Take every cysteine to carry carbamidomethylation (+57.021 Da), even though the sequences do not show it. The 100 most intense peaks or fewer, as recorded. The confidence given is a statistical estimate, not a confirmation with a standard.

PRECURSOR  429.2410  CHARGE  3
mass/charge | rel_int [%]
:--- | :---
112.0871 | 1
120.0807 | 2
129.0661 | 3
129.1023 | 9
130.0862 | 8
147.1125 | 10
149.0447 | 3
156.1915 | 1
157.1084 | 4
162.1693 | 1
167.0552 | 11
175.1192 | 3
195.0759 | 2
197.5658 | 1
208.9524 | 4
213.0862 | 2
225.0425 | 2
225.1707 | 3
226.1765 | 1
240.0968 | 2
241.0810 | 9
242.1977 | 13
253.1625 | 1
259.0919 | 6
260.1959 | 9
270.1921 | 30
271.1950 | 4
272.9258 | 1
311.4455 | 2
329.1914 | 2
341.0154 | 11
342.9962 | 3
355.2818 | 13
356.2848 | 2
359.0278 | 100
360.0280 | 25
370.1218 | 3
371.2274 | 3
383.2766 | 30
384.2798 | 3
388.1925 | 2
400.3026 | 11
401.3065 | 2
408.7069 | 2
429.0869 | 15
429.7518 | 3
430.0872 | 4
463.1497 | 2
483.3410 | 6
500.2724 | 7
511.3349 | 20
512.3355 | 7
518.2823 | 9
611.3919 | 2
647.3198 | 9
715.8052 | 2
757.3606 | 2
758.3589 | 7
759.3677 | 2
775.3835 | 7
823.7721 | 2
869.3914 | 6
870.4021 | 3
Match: RLLQQEEEIK
Certainty: 99%
Alternatives: none
Explained intensity: 48%
Backbone bonds with an ion: 7 of 9
Residues whose order the peaks leave open: R1-L2
What each peak is: 147.1125 (y1), 260.1959 (y2), 518.2823 (y4), 647.3198 (y5), 775.3835 (y6), 388.1925 (y6^2+), 270.1921 (b2), 383.2766 (b3), 511.3349 (b4), 129.1023 (y1-18), 130.0862 (y1-17), 371.2274 (y3-18), 500.2724 (y4-18), 758.3589 (y6-17), 253.1625 (b2-17), 242.1977 (a2), 355.2818 (a3), 483.3410 (a4), 241.0810 (internal EE-18), 259.0919 (internal EE), 112.0871 (imm R-17), 271.1950 (b2 iso1), 356.2848 (a3 iso1), 384.2798 (b3 iso1), 512.3355 (b4 iso1), 759.3677 (y6-17 iso1)

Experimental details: The origin of the sample is Homo sapiens. Peptide fragmentation: HCD.